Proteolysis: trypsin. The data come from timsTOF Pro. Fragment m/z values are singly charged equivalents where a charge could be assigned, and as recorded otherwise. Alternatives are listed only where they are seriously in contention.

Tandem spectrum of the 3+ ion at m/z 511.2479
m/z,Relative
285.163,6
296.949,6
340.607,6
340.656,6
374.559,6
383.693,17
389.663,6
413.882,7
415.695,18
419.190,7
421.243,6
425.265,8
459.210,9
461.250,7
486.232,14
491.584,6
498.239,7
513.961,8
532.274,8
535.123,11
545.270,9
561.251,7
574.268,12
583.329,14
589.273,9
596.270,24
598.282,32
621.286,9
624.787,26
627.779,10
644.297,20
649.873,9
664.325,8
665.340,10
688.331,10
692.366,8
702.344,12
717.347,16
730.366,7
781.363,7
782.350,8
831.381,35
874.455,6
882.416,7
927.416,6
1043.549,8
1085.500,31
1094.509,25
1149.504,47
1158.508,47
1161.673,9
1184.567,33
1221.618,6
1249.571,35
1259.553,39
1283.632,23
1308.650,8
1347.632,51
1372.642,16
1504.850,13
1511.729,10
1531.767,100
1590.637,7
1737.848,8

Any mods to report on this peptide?
Yes (oxidation on M12).

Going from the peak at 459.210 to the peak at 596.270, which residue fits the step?
The difference is 137.060, which corresponds to histidine (H), residue mass 137.059.

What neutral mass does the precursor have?
Mass (neutral) 1530.722 Da, computed as (m/z − 1.00728) × 3.

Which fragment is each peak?
383.693 y6-CH4SO++ | 415.695 y6++ | 459.210 y3 | 532.274 y4-CH4SO | 596.270 y4 | 624.787 y10++ | 702.344 b7 | 1085.500 y9-CH4SO | 1149.504 y9 | 1184.567 y10-CH4SO | 1283.632 y11-CH4SO | 1347.632 y11

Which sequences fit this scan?
SPVVGFDPHHHM(ox)R
Confidence: 99%
Also possible: -

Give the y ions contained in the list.
y3, y4, y6, y9, y10 and y11.

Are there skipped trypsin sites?
None present.

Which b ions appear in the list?
b7.

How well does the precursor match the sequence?
m/z calculated: 511.2456. Resulting error: +4.5 ppm.